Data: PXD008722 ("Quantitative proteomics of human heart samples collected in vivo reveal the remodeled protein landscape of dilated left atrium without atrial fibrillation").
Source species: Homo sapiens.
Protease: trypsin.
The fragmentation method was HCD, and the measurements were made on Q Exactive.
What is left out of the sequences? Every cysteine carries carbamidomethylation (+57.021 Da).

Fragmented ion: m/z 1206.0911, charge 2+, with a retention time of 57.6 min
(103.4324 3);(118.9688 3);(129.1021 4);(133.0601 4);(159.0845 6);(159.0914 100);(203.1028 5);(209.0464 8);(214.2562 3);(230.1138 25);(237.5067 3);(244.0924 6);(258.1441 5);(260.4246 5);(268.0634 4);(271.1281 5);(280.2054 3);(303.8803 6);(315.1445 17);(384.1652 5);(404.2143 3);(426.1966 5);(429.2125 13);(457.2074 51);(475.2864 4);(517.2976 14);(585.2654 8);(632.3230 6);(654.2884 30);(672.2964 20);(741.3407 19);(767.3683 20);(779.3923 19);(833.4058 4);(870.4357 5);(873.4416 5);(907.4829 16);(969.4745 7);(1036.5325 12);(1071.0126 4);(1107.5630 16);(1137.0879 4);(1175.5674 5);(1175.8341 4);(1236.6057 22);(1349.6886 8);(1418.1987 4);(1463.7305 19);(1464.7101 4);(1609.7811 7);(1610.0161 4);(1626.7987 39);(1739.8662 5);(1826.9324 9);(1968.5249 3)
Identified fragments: y3 = 404.21, y4 = 517.30, y5 = 632.32, y6 = 779.39, y7 = 907.48, y8 = 1036.53, y9 = 1107.56, y10 = 1236.61, y11 = 1349.69, y12 = 1463.73, y13 = 1626.80, y14 = 1739.87, y14^2+ = 870.44, b2 = 271.13, b3 = 457.21, b4 = 585.27, b5 = 672.30, b9 = 1175.57, y1-H2O = 129.10, y2-H2O = 258.14, y13-NH3 = 1609.78, y16-NH3^2+ = 969.47, b5-H2O = 654.29, b6-H2O = 767.37, a3 = 429.21, int WQ = 315.14, imm W = 159.09
Candidate: (+27.99)-ELWQSIYNLEAEKFDLQEK
How sure: 90%
Could also be: n/a
Modified residues: formylation on the N-terminus; Calculated monoisotopic mass: 2410.1693 Da; Source protein: Troponin T, cardiac muscle (TNNT2, P45379); Residues: 245-263; Species: Homo sapiens; Stretches of unproven order: E1-L2, Q17-K19